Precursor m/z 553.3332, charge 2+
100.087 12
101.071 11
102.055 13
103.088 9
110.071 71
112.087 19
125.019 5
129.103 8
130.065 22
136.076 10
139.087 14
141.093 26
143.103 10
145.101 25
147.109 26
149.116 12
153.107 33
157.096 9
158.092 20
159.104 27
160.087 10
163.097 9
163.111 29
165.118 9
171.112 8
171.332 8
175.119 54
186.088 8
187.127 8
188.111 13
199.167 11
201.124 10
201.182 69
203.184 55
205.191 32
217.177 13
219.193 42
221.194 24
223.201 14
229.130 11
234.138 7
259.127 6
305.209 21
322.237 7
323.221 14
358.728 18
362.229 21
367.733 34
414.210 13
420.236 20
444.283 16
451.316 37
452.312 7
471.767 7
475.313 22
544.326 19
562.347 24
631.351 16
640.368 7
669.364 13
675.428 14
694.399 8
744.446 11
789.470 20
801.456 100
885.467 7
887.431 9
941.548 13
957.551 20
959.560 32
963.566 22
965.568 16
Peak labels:
175.119 y1 +R
544.326 y5
631.351 y6 +S
744.446 y7 +L
362.229 b1 +[iTRAQ8plex]-G
475.313 b2 +L
562.347 b3 +S
675.428 b4 +L
789.470 b5 +N
158.092 y1-NH3
229.130 y2-NH3
414.210 y4-NH3
112.087 imm(R-NH3)
305.209 cleaved tag
Candidates:
- [iTRAQ8plex]-GLSLNAAR - 98%
Modifications: an iTRAQ 8-plex tag on the N-terminus; Calculated monoisotopic mass: 1104.6558 Da; Error: -3.6 ppm; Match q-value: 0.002; Organism: Capra hircus; Precursor neutral mass: 1104.652 Da; Stretches of unproven order: none

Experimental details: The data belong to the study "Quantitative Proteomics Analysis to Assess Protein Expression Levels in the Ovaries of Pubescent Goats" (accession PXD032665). The origin of the sample is Capra hircus. Experimental condition: strain: Anhui white goat; material: ovary; itraq mix: prepubertal and pubertal ovaries. Proteins were cut into peptides with trypsin. Analysis was carried out on Q Exactive HF.